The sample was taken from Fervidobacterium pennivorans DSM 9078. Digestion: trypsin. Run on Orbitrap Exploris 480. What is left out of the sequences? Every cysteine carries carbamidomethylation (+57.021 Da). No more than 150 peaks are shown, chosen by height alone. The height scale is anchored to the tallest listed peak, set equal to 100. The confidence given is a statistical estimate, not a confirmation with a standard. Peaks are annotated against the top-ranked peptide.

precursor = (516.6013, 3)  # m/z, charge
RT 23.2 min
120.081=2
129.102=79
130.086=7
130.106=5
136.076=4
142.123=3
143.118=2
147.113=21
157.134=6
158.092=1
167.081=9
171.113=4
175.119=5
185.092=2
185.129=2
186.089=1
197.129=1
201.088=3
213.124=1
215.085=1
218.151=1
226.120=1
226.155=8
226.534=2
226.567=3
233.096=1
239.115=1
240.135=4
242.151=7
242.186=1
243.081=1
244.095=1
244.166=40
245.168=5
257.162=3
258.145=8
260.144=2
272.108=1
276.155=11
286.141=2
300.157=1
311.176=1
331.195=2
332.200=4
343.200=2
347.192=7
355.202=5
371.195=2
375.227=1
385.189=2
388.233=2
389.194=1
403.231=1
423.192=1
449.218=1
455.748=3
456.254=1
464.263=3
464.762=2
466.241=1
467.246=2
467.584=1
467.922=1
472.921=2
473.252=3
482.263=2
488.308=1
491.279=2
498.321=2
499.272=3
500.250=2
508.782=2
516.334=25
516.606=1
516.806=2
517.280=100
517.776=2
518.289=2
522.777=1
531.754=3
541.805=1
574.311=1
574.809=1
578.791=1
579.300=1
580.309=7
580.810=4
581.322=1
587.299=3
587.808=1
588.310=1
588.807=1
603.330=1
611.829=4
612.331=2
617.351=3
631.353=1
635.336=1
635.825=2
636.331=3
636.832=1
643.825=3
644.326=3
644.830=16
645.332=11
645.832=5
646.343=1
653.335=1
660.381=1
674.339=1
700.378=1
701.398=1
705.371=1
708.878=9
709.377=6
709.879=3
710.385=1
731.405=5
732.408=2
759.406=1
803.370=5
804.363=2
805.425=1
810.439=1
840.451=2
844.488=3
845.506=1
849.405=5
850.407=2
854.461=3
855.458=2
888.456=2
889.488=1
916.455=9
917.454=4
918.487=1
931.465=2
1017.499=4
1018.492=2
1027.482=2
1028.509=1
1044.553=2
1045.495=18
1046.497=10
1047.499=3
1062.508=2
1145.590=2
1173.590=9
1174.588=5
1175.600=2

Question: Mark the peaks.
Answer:
y1-H2O 129.102
y1-NH3 130.086
y1-H2O 13C 130.106
immonium Y 136.076
y1 147.113
b3-H2O(2+) 186.089
y2-H2O 226.155
y2 244.166
y2 13C 245.168
b2 260.144
y3-H2O 355.202
internal-QEI 371.195
internal-EYR 449.218
y11(3+) 472.921
y11(3+) 13C 473.252
b8(2+) 531.754
y9(2+) 580.309
y9(2+) 13C 580.810
y10-H2O(2+) 635.825
y10-H2O(2+) 13C 636.331
y10-H2O(2+) 13C2 636.832
y10(2+) 644.830
y10(2+) 13C 645.332
y10(2+) 13C2 645.832
y11(2+) 708.878
y11(2+) 13C 709.377
y11(2+) 13C2 709.879
y11(2+) 13C3 710.385
y7 840.451
b8 1062.508

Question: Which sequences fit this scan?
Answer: MKEYRPQEIEPK (near certain)